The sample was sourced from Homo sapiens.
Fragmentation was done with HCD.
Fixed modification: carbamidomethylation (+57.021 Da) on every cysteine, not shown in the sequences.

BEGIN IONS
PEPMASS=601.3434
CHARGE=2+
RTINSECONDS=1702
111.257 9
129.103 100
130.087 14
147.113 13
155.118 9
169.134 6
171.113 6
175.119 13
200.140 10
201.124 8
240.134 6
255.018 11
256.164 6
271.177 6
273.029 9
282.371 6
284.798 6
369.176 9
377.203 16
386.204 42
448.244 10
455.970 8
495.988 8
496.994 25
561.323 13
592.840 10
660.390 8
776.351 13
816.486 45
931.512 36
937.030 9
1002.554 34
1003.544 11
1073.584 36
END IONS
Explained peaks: y1 +K at 147.11; y3 +TE at 377.20; y4 +A at 448.24; y5 +L at 561.32; y6 +V at 660.39; y8 +GV at 816.49; y9 +N[Deamidated] at 931.51; y10 +A at 1002.55; y11 +A at 1073.58; b2 +KA at 200.14; b3 +A at 271.18; b4 +N[Deamidated] at 386.20; y1-H2O at 129.10; y1-NH3 at 130.09; b4-NH3 at 369.18; int GVV at 256.16
Peptide matches:
1. KAAN[Deamidated]GVVLATEK (confidence 99%)
Mass error: +0.7 ppm
Matched intensity: 69%
Protein match: Proteasome subunit alpha type-2 (PSMA2, P25787)
Protein positions: 39-50
Stretches of unproven order: G5-V6, T10-E11